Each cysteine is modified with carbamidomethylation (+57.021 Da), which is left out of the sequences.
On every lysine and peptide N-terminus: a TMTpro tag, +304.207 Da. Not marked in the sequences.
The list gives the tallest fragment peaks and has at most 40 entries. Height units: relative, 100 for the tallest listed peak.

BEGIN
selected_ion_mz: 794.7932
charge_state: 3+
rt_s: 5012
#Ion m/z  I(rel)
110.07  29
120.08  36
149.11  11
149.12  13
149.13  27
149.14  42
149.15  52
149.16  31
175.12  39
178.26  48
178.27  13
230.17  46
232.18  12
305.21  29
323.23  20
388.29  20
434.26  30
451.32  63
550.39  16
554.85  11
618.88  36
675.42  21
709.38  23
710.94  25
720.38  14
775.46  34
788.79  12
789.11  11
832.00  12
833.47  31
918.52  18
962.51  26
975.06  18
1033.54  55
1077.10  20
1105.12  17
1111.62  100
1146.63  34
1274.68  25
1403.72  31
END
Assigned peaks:
* 175.12 = y1 +R
* 720.38 = y6
* 833.47 = y7 +L
* 962.51 = y8 +E
* 1033.54 = y9 +A
* 1146.63 = y10 +L
* 1274.68 = y11 +Q
* 1403.72 = y12 +E
* 918.52 = y13(2+) +K
* 975.06 = y14(2+) +L
* 434.26 = b1 +E
* 554.85 = b4(2+) +LKE
* 618.88 = b5(2+) +Q
* 675.42 = b6(2+) +L
* 710.94 = b7(2+) +A
* 775.46 = b8(2+) +E
* 832.00 = b9(2+) +L
* 788.79 = precursor-H2O(3+)
* 789.11 = precursor-NH3(3+)
* 120.08 = immonium F
* 305.21 = intact tag
Possible sequences:
1) ELKEQLAELQNGFVR	99%
Chemical formula: C94[13C]14H178N24[15N]4O31; Precursor mass error: +0.6 ppm; Matched intensity: 48%; Backbone bonds with an ion: 10 of 14; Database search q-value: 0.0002; From protein: Golgin subfamily A member 2 (Golga2, Q921M4); Neutral mass: 2381.358 Da; Order taken from the database: Q10-V14

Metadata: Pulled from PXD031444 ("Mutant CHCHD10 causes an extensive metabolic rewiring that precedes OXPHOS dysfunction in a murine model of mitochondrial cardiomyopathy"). The biological source of the sample is Mus musculus. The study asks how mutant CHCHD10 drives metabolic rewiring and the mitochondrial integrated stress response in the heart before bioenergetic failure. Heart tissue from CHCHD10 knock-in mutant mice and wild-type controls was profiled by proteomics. Sample details: material: heart. For digestion, trypsin was used. Precursors were fragmented using HCD; instrument: Orbitrap Fusion Lumos.